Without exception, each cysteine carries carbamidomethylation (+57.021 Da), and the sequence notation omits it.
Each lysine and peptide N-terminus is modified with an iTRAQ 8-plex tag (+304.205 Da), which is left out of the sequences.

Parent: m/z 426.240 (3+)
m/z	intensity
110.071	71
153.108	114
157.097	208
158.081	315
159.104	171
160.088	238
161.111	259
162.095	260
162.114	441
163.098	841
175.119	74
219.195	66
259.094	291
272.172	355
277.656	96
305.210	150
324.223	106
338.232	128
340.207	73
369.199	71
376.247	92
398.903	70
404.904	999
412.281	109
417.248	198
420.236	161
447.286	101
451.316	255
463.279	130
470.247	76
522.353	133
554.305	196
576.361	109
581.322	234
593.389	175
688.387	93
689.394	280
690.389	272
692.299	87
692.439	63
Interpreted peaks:
175.119 → y1 +R
417.248 → y3 +IE
554.305 → y4 +H
277.656 → y4++
463.279 → b2 +GT
576.361 → b3 +L
404.904 → p-CH4SO+++
420.236 → p-H2O+++
110.071 → imm(H)
305.210 → cleaved tag
Ranked matches:
- GTLM[+15.9949]HIER (confidence 60%)
Precursor neutral mass: 1275.698 Da

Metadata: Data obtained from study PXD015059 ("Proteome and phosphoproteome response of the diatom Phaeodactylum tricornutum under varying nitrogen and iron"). Sample source (organism): Phaeodactylum tricornutum. Experimental condition: material: cells. The protein sample was treated with trypsin for digestion. For these measurements the instrument was LTQ Orbitrap Velos.